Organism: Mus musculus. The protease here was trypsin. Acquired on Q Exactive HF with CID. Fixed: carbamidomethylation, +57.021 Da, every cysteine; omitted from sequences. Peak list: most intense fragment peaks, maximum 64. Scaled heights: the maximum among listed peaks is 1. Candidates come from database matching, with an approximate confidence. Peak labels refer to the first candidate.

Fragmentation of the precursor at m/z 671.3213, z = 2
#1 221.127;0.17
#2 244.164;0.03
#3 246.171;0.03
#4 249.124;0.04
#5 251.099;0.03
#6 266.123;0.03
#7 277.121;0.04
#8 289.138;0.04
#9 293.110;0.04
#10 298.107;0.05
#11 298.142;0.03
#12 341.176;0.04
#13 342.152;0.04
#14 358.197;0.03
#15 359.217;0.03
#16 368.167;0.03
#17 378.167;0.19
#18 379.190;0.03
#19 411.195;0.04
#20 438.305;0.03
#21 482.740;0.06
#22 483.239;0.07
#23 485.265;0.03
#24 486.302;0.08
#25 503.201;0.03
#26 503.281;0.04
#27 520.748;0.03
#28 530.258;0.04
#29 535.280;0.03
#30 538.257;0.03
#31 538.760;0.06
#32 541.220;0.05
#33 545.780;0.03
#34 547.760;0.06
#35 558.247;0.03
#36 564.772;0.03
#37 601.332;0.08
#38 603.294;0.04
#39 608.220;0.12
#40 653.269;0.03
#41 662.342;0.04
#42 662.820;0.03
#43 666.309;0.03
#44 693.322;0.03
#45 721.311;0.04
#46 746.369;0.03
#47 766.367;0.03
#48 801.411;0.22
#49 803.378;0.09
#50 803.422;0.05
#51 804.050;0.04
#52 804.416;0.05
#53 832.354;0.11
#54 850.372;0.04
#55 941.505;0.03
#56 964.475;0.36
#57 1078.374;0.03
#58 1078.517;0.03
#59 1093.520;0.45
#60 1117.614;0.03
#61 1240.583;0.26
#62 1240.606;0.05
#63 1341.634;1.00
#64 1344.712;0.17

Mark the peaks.
244.164 -> y2+, 486.302 -> y4+, 601.332 -> y5+, 801.411 -> y7+, 964.475 -> y8+, 482.740 -> y8++, 1093.520 -> y9+, 1240.583 -> y10+, 249.124 -> b2+, 378.167 -> b3+, 341.176 -> y3-NH3+, 538.257 -> y9-H2O++, 221.127 -> a2+, 1341.634 -> parent+, 483.239 -> y8++ M+1

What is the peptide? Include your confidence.
1. TFEYEADKNPK 99%

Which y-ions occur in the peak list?
y2, y4, y5, y7, y8, y9 and y10.

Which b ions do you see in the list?
b2 and b3.